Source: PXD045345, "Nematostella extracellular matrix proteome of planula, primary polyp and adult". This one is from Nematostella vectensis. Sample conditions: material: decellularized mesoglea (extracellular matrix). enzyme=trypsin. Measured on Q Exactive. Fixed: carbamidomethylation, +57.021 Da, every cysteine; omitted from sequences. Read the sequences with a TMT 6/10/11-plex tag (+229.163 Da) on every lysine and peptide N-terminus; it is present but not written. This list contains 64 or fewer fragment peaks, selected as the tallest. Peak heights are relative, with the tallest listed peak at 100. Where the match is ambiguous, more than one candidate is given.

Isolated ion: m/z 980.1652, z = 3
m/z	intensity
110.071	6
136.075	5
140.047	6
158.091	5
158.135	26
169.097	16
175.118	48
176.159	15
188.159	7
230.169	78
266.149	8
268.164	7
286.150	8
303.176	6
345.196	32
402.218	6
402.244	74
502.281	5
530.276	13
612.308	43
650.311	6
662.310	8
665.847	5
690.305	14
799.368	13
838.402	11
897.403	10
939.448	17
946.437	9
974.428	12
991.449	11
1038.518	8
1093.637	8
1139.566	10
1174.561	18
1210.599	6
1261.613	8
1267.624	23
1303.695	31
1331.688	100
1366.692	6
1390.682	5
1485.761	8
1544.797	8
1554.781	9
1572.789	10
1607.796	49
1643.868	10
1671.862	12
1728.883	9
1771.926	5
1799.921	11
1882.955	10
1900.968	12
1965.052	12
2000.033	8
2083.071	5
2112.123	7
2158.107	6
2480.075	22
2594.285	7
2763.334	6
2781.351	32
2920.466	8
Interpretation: DGQCHFKPGSVGATVTGYTDVQR
Estimated confidence: 99%
Formula: C121[13C]8H202N34[15N]2O40S | Monoisotopic mass: 2937.4809 Da | From protein: Cathepsin L (NEMVEDRAFT_v1g180651, A7RPY5) | Position in protein: 203-225 | Species: Nematostella vectensis
Labelled peaks:
  1331.688 b7
  230.169 tag ion
  402.244 y3
  1607.796 y16
  175.118 y1
  345.196 b1
  1303.695 a7
  1267.624 y12
  939.448 y8
  690.305 b4
  530.276 b3
  1900.968 b14
  1965.052 y17
  974.428 b6
  1671.862 b11
  838.402 y7
  1799.921 b13
  1643.868 a11
  1882.955 b14-H2O
  1572.789 b10
  1139.566 y10
  1728.883 b12
  1554.781 b10-H2O
  946.437 a6
  286.150 y2-NH3
  1038.518 y9
  662.310 a4
  2000.033 b15
  1544.797 a10
  1485.761 b9
  2594.285 y22
  2112.123 y18
  303.176 y2
  1366.692 y13
  2158.107 b17
  402.218 b2
  1210.599 y11
  110.071 imm. H
  502.281 a3
  158.091 y1-NH3
  136.075 imm. Y
  2083.071 b16-H2O
  1771.926 a13